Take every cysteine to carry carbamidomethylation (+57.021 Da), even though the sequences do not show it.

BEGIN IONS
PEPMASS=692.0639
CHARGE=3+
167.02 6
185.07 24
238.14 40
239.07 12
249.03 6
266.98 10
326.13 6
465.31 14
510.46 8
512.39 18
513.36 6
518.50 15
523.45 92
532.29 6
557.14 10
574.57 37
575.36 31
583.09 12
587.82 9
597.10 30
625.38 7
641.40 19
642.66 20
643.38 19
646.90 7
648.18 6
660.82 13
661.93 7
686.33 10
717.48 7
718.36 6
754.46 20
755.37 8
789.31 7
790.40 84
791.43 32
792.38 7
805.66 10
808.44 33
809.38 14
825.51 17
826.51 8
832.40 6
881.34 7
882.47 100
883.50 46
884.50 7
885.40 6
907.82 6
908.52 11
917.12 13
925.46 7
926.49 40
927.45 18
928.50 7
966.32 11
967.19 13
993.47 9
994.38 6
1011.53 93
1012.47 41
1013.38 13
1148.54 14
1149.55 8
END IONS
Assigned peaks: y1+ = 185.07; y4+ = 512.39; y5+ = 641.40; y6+ = 754.46; y7+ = 825.51; y8+ = 882.47; y9+ = 1011.53; y10+ = 1148.54; y10++ = 574.57; y11++ = 642.66; y14++ = 805.66; y16++ = 917.12; y17++ = 966.32; b5+ = 465.31; b8+ = 790.40; b9+ = 926.49; b10++ = 532.29; b11++ = 597.10; b12++ = 625.38; b13++ = 660.82; b14++ = 717.48; b16++ = 832.40; y1-H2O+ = 167.02; y7-NH3+ = 808.44; b10-H2O++ = 523.45; b11-H2O++ = 587.82; prec-H2O+++ = 686.33; y4+ isotope = 513.36; y6+ isotope = 755.37; b8+ isotope = 791.43; y7-NH3+ isotope = 809.38; y7+ isotope = 826.51; y8+ isotope = 883.50; b9+ isotope = 927.45; y9+ isotope = 1012.47; y10+ isotope = 1149.55
Proposed peptides: {"AAVGR[Label:13C(6)15N(4)]PLDK[Label:13C(6)15N(2)]HEGALETLLR[Label:13C(6)15N(4)]": 0.99}
PTMs: a heavy SILAC label on R5, a heavy SILAC label on K9 and a heavy SILAC label on R19; Molecular formula: C71[13C]18H152N18[15N]10O27; Calculated monoisotopic mass: 2073.1689 Da; Matched intensity: 76%; Bonds covered: 13 of 18; Protein: Programmed cell death 6-interacting protein (PDCD6IP, Q8WUM4); Protein positions: 52-70; Taxon: Homo sapiens

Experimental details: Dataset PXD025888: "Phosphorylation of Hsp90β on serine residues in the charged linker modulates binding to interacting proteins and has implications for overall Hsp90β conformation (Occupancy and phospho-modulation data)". Species sampled: Homo sapiens. MS used: Orbitrap Fusion. MS2 resolution: low (0.5 m/z tolerance).